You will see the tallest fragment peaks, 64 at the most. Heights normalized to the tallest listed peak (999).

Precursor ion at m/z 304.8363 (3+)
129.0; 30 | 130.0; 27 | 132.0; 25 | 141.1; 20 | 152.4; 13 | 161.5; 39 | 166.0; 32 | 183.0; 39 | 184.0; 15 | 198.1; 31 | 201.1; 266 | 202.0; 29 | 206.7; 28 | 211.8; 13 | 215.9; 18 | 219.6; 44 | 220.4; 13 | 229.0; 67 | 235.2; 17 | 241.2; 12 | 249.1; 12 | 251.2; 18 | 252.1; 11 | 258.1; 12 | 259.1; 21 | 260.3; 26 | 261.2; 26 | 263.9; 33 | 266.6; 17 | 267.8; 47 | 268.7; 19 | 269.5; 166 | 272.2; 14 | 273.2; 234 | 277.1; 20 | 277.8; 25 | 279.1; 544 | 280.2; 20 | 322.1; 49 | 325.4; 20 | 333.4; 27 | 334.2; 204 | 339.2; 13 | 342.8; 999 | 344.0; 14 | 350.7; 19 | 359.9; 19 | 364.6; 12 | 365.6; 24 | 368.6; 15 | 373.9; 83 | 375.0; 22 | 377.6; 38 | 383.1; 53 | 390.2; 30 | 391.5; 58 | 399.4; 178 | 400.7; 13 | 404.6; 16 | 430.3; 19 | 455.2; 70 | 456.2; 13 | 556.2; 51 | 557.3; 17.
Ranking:
1) DLKTWHL (prob. 0.99)
Modified residues: none
Chemical formula: C43H65N11O11
Calculated mass: 911.4865 Da
Error: +0.6 ppm
Intensity explained: 57%
Bonds covered: 5 of 6
Protein match: Ceramide very long chain fatty acid hydroxylase scs7 (scs7, O13846)
Species: Schizosaccharomyces pombe
Measured neutral mass: 911.487 Da
Fragment matches:
  132.0 y(1)
  201.1 a(2)
  269.5 y(4)-H2O 2+ or y(2)
  279.1 y(4) 2+
  342.8 y(5) 2+
  399.4 y(6) 2+
  455.2 y(3)
  456.2 y(3) iso1
  556.2 y(4)
  557.3 y(4) iso1

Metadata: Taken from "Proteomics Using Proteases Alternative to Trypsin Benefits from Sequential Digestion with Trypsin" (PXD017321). Organism(s): Schizosaccharomyces pombe OY26. Sample conditions: strain: oy26; material: whole cell lysate; extract: in-gel digest with AspN. Digest: Asp-N. Recorded with CID fragmentation (instrument: LTQ Orbitrap Elite). Fragment tolerance: 0.5 m/z.